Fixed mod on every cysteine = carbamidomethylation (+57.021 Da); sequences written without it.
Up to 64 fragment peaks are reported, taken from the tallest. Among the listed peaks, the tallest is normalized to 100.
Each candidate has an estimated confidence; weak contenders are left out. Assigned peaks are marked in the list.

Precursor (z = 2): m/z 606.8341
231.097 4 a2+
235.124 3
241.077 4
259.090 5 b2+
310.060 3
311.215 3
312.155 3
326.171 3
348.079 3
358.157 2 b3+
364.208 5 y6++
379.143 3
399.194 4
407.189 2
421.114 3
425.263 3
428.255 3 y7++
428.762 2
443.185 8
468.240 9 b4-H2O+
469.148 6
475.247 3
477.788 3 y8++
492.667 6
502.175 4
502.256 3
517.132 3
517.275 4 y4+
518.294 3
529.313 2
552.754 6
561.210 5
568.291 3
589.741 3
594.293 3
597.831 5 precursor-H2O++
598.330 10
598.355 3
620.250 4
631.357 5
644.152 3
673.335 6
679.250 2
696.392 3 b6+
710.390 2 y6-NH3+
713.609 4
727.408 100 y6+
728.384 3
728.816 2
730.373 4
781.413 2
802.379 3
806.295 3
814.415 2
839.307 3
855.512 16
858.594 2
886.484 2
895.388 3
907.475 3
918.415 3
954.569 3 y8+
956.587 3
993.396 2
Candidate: EEVKPIVQDR (prob. 0.90)
Calculated monoisotopic mass: 1211.6510 Da
Matched intensity: 44%
Protein match: Probable pyruvate dehydrogenase protein X component, mitochondrial (SPCC1259.09c, O94709)
Residues: 138-147
Observed mass: 1211.654 Da
Order taken from the database: P5-I6, V7-R10

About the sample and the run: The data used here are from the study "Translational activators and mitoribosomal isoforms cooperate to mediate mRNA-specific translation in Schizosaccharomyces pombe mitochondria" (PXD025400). The biological material was derived from Schizosaccharomyces pombe 927. Sample details: material: mitochondria; extract: anti-cMyc immunoprecipitate. Protease used: trypsin. Acquired on timsTOF Pro.